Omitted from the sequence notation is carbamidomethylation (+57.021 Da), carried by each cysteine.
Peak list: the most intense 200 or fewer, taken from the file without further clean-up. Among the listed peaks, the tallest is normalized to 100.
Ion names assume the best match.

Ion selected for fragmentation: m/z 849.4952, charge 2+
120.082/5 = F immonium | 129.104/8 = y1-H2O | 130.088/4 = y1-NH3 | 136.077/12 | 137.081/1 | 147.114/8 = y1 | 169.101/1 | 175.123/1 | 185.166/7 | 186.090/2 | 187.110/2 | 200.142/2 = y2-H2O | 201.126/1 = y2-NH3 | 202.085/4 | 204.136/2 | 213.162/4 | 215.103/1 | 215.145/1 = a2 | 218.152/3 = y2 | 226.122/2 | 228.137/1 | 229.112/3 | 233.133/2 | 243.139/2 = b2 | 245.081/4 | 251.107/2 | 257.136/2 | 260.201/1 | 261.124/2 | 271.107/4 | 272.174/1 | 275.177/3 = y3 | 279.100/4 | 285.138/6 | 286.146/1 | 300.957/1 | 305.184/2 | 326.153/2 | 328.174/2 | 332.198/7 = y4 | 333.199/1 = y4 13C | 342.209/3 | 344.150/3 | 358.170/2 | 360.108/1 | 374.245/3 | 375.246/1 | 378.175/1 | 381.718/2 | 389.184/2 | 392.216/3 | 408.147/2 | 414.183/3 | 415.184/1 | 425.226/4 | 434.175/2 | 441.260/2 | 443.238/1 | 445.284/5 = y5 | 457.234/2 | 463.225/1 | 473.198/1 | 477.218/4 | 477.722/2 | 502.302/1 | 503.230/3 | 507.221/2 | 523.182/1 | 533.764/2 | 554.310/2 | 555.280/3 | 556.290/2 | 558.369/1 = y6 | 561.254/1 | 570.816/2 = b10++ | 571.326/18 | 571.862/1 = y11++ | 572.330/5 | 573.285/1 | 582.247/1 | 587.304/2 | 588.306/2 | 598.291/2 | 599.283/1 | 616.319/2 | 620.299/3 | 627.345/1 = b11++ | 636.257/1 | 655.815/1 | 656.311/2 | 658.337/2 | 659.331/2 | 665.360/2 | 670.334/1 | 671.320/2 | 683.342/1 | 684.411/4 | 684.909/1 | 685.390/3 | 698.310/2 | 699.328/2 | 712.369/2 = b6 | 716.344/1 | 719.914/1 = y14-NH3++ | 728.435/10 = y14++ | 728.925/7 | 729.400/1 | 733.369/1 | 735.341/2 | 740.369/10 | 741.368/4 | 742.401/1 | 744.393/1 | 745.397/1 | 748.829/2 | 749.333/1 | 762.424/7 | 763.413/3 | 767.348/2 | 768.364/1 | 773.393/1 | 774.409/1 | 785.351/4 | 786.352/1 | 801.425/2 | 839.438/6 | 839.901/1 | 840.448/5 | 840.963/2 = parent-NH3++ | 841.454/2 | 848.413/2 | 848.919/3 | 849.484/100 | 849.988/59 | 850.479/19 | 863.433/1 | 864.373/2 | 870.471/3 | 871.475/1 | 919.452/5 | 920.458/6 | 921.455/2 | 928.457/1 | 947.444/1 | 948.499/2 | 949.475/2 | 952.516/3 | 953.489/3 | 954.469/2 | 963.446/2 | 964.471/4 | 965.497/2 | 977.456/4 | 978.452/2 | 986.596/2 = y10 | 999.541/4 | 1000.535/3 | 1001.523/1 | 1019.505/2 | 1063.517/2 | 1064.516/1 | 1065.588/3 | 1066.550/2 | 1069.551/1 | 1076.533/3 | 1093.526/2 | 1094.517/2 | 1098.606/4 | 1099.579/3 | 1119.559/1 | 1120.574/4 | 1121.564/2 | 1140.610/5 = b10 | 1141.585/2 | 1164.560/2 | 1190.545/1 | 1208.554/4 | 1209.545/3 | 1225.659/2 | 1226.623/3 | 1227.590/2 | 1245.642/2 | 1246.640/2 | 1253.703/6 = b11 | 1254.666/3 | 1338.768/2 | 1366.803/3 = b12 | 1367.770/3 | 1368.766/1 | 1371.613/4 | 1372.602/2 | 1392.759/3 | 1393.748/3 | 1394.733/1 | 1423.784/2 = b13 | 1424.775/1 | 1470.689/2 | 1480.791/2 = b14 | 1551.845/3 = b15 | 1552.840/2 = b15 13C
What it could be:
#1 LESPERPFLAILGGAK 85%
Modified residues: none | Molecular formula: C78H128N20O22 | Explained intensity: 14% | Backbone bonds with an ion: 9 of 15 | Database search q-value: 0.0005 | Protein: Phosphoglycerate kinase 1 (PGK1, P00558) | Protein positions: 201-216 | Precursor neutral mass: 1696.976 Da | Order taken from the database: L1-E2, S3-E5, P7-A10

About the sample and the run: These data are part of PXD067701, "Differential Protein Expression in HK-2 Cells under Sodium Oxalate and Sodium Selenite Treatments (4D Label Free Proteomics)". The biological material was derived from Homo sapiens. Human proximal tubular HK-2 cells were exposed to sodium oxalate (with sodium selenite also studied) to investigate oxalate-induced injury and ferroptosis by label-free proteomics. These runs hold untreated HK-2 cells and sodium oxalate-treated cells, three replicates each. Sample details: strain: HK-2; material: cells. The digest was prepared with trypsin. Fragmentation was carried out by HCD, with Q Exactive as the instrument.